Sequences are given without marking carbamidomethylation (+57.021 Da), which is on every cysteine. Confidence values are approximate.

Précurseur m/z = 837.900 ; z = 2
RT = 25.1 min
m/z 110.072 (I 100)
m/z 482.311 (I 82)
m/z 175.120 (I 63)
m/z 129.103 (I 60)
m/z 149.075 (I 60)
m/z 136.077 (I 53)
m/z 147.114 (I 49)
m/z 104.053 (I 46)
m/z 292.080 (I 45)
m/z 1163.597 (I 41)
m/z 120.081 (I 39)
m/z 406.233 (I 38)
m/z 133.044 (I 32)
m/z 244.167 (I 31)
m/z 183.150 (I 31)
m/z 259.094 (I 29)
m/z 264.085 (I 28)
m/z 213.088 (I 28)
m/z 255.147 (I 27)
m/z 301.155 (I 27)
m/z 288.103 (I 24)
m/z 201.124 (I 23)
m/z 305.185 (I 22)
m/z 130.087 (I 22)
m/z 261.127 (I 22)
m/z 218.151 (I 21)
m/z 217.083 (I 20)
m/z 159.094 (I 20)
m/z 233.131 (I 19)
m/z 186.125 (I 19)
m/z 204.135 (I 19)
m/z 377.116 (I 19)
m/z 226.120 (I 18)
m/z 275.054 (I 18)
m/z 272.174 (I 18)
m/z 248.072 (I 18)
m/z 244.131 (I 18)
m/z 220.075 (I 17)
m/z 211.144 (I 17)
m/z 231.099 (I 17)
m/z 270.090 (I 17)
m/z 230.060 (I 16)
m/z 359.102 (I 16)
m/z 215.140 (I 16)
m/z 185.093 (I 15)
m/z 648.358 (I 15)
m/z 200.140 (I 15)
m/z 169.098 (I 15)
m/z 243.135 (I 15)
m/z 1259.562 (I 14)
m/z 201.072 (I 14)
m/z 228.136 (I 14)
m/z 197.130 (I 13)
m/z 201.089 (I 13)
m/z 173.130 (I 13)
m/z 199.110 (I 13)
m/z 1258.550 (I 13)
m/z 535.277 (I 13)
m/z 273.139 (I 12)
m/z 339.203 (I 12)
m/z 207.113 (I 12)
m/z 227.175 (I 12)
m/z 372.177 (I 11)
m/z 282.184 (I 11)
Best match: MCSEYGVSLLETSAK
Match probability: 99%
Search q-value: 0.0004
Order taken from the database: M1-C2, S3-L9
Assignments:
Imm-M	104.053
y1-H2O	129.103
y1-NH3	130.087
Imm-C(cam)	133.044
Imm-Y	136.077
y1	147.114
y2-H2O	200.140
y2-NH3	201.124
y2	218.151
int GVS-H2O	226.120
int GVS	244.131
a2	264.085
b2	292.080
y3	305.185
int CSE-H2O	359.102
int CSE	377.116
y4	406.233
y5	535.277
y6	648.358

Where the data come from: The study's record names Rattus norvegicus and Clonorchis sinensis. Recorded for this sample: time: adult stage. The peptides come from proteins digested with trypsin. Acquired on LTQ Orbitrap Elite.